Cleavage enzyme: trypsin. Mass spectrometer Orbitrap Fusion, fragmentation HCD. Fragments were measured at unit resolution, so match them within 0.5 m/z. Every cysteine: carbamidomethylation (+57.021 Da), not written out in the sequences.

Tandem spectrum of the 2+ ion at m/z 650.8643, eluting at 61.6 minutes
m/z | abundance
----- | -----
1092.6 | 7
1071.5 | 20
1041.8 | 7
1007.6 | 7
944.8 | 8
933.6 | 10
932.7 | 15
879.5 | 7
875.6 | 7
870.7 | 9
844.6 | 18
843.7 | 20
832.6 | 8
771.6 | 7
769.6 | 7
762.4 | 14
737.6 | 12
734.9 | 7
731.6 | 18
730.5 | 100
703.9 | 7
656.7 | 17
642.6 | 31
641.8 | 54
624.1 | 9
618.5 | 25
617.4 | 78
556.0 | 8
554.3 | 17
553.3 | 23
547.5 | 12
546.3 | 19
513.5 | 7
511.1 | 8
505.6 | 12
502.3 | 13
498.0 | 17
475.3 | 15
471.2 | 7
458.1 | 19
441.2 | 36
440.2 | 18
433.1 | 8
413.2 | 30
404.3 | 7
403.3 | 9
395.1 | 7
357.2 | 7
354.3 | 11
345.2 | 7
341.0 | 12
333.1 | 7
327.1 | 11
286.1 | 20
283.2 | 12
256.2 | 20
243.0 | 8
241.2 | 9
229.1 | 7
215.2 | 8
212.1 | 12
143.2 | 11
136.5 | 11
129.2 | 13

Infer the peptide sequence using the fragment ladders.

The uncharged mass of the precursor at m/z 650.8643 (2+) is 1299.714 Da.

The y ions, taken from the C-terminus, build up from water plus a proton (19.018):
y? 333.1: +314.1 = tentatively K/Q + W, order unknown
y? 475.3: +142.2 = maybe A + A
y? 546.3: +71.0 = A
y? 617.4: +71.1 = A
y? 730.5: +113.1 = L/I
y? 843.7: +113.2 = L/I
y? 1071.5: +227.8 = tentatively D + L/I, or E + V, or M + P, or N + N, order unknown
Subtract the last y ion from the whole peptide (MH+): 229.2 = tentatively D + N, or K/Q + T, order unknown

Reading from the N-terminal end, the b series starts at a proton (1.007):
b? 345.2: +344.2 = a gap, left open
b? 458.1: +112.9 = L/I

Across the two ladders, b 345.2 to the complement of y 1071.5: 115.0 = D

From these steps alone: {229.2}DLLLAA{142.2}{314.1}. L = Leu or Ile.

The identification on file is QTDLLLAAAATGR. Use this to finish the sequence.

QT accounts for the 229.2 gap (calc. 229.106).
AA accounts for the 142.2 gap (calc. 142.074).
TGR accounts for the 314.1 gap (calc. 314.170).
Total: 1299.715 Da calculated, 1299.714 Da from the precursor.

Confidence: 0.99
Fragment annotation:
ion	m/z
y8	730.5
y7	617.4
precursor-H2O++	641.8
b4-NH3	441.2
y9-H2O++	413.2
y7 M+1	618.5
b5-H2O	553.3
y9	843.7
y11	1071.5
y6	546.3
b4	458.1
y8 M+1	731.6
b4-H2O	440.2
y5	475.3
b2-H2O	212.1
b3-H2O	327.1
y2-NH3	215.2
b3	345.2
b9-H2O	879.5
y3	333.1